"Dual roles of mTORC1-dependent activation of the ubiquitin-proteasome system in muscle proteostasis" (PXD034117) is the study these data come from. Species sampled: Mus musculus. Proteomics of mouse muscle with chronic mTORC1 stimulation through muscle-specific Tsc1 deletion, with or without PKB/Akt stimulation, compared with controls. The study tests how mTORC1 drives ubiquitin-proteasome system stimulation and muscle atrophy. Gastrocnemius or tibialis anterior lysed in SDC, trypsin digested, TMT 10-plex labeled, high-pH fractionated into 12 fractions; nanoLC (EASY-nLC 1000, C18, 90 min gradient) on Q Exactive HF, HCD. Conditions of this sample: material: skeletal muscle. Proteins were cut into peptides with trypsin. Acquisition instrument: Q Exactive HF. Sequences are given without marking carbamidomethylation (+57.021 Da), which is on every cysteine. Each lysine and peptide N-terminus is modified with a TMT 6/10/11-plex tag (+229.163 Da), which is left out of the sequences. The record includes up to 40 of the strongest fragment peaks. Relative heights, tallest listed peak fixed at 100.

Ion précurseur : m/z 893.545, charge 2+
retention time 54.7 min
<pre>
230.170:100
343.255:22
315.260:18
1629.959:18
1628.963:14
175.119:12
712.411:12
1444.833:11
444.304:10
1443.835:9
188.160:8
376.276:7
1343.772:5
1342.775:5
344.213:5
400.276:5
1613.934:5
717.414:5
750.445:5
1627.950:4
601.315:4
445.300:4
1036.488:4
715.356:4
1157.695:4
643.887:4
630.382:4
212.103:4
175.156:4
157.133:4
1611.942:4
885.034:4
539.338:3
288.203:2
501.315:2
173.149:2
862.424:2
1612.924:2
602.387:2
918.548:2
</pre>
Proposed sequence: ITWSKPNVNLR
Confidence: 99%
Calculated monoisotopic mass: 1785.0667 Da
Explained intensity: 65%
Backbone bonds with an ion: 8 of 10
Protein match: Titin (Ttn, A2ASS6)
Protein's organism: Mus musculus
Precursor neutral mass: 1785.075 Da
What each peak is: {"230.170": "cleaved tag", "343.255": "b1", "315.260": "a1", "175.119": "y1", "712.411": "y6", "1444.833": "y10 13C", "444.304": "b2", "1443.835": "y10", "1343.772": "y9 13C", "1342.775": "y9", "717.414": "b4", "630.382": "b3", "885.034": "p-NH3 2+", "288.203": "y2", "501.315": "y4", "602.387": "a3"}